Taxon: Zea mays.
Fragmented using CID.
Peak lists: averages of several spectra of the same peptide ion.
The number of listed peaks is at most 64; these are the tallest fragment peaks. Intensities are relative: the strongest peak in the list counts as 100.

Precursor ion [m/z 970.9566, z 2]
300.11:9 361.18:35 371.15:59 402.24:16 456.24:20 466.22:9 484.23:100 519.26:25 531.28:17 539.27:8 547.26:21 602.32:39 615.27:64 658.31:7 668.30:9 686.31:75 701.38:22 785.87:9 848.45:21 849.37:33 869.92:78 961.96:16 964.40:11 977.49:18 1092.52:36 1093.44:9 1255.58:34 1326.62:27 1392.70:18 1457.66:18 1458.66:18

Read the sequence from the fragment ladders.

Charge 2+ and m/z 970.9566 put the neutral mass of the precursor at 1939.899 Da.

Here is the y series, read from the C-terminus and starting from water plus a proton (19.018):
y ion 402.24: +383.22 = a gap that this step does not resolve
y ion 531.28: +129.04 = E
y ion 602.32: +71.04 = A
y ion 701.38: +99.06 = V
y ion 848.45: +147.07 = F
y ion 977.49: +129.04 = E
y ion 1092.52: +115.03 = D
y ion 1255.58: +163.06 = Y
y ion 1326.62: +71.04 = A
y ion 1457.66: +131.04 = M
MH+ minus the last y ion: 483.25 = a gap that this step does not resolve

b ladder, read from the N-terminal end, beginning with a proton (1.007):
b ion 300.11: +299.10 = a gap that this step does not resolve
b ion 371.15: +71.04 = A
b ion 484.23: +113.08 = L/I
b ion 615.27: +131.04 = M
b ion 686.31: +71.04 = A
b ion 849.37: +163.06 = Y
b ion 964.40: +115.03 = D
b ion 1093.44: +129.04 = E

From these steps alone: [299.10]ALMAYDEFVAE[383.22]. Read L as L or I.

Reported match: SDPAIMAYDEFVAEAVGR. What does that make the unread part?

- SDP: calculated 299.112, observed 299.10
- AVGR: calculated 383.228, observed 383.22
Peptide mass: 1939.899 Da (calculated).

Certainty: secure, 99%
Ions assigned: 300.11 = b3, 371.15 = b4, 402.24 = y4, 456.24 = a5, 466.22 = b5-H2O, 484.23 = b5, 531.28 = y5, 602.32 = y6, 615.27 = b6, 658.31 = a7, 668.30 = b7-H2O, 686.31 = b7, 701.38 = y7, 785.87 = y14++, 848.45 = y8, 849.37 = b8, 869.92 = y16++, 964.40 = b9, 977.49 = y9, 1092.52 = y10, 1093.44 = b10, 1255.58 = y11, 1326.62 = y12, 1457.66 = y13, 1458.66 = y13 isotope